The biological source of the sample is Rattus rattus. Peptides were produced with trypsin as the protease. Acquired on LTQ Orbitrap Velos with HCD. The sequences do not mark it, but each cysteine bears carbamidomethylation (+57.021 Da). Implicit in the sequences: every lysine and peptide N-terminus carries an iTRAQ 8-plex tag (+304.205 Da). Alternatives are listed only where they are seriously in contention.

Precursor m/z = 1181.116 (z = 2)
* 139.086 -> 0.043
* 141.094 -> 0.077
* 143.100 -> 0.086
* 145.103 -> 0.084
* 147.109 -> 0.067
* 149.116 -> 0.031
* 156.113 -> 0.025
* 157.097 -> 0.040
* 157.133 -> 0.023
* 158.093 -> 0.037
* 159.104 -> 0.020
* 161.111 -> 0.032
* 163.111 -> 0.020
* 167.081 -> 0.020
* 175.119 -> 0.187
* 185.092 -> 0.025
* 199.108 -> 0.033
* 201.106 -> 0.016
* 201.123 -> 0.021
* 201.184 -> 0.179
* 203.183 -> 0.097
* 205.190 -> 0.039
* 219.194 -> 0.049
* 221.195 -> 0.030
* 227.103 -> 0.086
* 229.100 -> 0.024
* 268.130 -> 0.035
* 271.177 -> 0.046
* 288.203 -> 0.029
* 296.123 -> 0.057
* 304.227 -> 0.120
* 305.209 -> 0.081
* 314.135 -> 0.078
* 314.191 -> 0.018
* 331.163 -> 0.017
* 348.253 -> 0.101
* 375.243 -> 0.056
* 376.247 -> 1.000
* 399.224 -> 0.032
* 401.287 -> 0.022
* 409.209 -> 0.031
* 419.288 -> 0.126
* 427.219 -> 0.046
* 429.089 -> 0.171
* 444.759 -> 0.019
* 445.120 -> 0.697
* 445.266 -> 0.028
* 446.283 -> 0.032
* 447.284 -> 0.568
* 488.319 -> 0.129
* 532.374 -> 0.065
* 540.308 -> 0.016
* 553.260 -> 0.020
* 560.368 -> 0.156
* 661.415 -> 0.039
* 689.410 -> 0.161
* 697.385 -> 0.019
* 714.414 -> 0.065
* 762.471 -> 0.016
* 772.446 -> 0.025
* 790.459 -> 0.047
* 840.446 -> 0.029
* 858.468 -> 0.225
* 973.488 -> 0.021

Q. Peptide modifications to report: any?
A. Negative.

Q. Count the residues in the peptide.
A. It has 20 residues.

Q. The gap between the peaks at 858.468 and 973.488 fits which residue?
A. Difference 115.020, in line with aspartate (D) (residue mass 115.027).

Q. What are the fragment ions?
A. int. PS-CO (157.097), y_1-NH3+ (158.093), int. PS-H2O (167.081), y_1+ (175.119), int. PS (185.092), int. TP (199.108), int. SL (201.123), int. PE (227.103), y_2-NH3+ (271.177), y_2+ (288.203), int. SPE-H2O (296.123), intact tag (305.209), int. SPE (314.135), a_1+ (348.253), b_1+ (376.247), y_3+ (401.287), a_2+ (419.288), int. PESL (427.219), b_2+ (447.284), y_4+ (488.319), a_3+ (532.374), int. PESLI (540.308), b_3+ (560.368), a_4+ (661.415), b_4+ (689.410), y_6-NH3+ (697.385), y_6+ (714.414), a_5+ (762.471), b_5-H2O+ (772.446), b_5+ (790.459), y_8-H2O+ (840.446), y_8+ (858.468), y_9+ (973.488)

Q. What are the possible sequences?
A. AALETPSTQGQDGSPESLIR
How sure: firm, 99%

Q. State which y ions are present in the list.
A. y1, y2, y3, y4, y6, y8 and y9.

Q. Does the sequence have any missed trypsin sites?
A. Missed sites: 0.